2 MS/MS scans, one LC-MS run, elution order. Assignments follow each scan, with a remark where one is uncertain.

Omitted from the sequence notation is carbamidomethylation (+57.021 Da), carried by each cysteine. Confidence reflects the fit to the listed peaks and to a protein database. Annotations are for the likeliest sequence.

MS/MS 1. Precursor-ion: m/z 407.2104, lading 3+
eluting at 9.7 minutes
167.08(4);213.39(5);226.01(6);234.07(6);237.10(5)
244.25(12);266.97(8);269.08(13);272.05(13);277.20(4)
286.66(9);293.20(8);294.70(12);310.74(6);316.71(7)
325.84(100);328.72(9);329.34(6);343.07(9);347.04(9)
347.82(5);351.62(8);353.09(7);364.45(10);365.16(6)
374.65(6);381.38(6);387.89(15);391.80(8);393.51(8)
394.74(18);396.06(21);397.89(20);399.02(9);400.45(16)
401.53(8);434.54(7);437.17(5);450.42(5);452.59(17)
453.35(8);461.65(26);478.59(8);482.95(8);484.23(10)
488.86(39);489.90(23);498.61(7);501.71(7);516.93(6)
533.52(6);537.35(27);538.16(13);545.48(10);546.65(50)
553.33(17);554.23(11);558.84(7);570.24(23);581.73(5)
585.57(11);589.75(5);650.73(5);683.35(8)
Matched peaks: y2 272.05; y3 400.45; y4 537.35; y5^2 325.84; y8^2 488.86; y9^2 546.65; b2 244.25; b5 570.24; b6 683.35
Best hit: KDPNDIHQPR
Conf.: 85%
Could also be: something unlisted (15%)

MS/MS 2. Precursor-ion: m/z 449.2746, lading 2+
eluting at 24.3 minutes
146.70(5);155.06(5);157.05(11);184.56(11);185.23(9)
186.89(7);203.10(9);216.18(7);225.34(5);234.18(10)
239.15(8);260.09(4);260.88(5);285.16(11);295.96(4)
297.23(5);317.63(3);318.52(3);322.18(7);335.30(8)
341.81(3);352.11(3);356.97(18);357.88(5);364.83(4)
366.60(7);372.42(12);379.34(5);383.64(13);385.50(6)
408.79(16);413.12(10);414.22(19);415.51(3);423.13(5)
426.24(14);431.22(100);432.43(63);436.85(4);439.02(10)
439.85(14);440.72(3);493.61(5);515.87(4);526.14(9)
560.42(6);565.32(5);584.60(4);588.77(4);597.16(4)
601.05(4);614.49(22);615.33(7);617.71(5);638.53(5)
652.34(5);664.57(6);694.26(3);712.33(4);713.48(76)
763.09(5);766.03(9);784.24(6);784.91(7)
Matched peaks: y3 372.42; y5 614.49; y6 713.48; b2 185.23; b4 413.12; b5 526.14; a2 157.05; y5 13C 615.33
Best hit: IAVELPQK
Conf.: 75%
Could also be: something unlisted (25%)

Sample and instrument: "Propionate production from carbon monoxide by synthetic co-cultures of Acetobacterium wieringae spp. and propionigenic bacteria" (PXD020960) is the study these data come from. Species in the dataset: Acetobacterium wieringae and Anaerotignum neopropionicum DSM 3847. Experimental condition: strain: Acetobacterium wieringae strain JM + Anaerotignum neopropionicum DSM 3847; material: cell pellet; treatment: carbon monoxide with 20 mM acetate; medium: basal medium with 1 mM formate, 0.1 g/L yeast extract, 20 mM acetate, CO/N2/CO2 (50:30:20) headspace; time: day 15; extract: SDS lysate, in-gel trypsin digest; fraction: gel slice 3. The protease used was trypsin. The spectra come from LTQ Orbitrap, and fragmentation was by CID. Fragments were measured at unit resolution, so match them within 0.5 m/z.